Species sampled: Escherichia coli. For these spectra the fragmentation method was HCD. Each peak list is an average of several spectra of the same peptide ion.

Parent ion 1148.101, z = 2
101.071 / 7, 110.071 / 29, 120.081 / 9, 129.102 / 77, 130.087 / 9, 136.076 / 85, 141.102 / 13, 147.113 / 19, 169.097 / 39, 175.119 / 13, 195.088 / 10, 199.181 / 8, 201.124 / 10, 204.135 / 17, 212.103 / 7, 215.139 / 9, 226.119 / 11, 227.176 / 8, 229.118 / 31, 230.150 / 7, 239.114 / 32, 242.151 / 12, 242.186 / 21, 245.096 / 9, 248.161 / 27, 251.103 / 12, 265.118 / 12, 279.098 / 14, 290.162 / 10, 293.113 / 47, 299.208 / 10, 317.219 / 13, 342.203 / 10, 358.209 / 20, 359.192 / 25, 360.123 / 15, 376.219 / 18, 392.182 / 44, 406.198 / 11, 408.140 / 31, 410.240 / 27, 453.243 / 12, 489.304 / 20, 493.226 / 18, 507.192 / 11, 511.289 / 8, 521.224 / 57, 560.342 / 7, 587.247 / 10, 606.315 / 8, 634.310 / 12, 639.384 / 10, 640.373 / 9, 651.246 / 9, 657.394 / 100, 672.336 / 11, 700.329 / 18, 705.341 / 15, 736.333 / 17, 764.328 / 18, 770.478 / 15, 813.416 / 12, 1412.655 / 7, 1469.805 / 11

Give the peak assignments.
147.113 (y1), 248.161 (y2), 376.219 (y3), 489.304 (y4), 560.342 (y5), 657.394 (y6), 770.478 (y7), 229.118 (b2), 392.182 (b3), 521.224 (b4), 634.310 (b5), 1412.655 (b12), 129.102 (y1-18), 130.087 (y1-17), 230.150 (y2-18), 358.209 (y3-18), 359.192 (y3-17), 639.384 (y6-18), 640.373 (y6-17), 1469.805 (y14-64), 201.124 (a2), 493.226 (a4), 606.315 (a5), 141.102 (int PA-28), 169.097 (int PA), 199.181 (int II-28), 227.176 (int II), 242.151 (int LQ), 242.186 (int LK), 245.096 (int PM(+15.99)), 251.103 (int DY-28), 265.118 (int YE-28), 279.098 (int DY), 293.113 (int YE), 360.123 (int PM(+15.99)D), 406.198 (int YEL), 408.140 (int DYE), 410.240 (int PALQ), 507.192 (int PM(+15.99)DF), 511.289 (int PALQT), 651.246 (int PM(+15.99)DFSG), 101.071 (imm(Q)), 120.081 (imm(F)), 136.076 (imm(Y))

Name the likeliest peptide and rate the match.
{"LDYELKPM(+15.99)DFSGIIPALQTK": 0.99}

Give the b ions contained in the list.
b2, b3, b4, b5 and b12.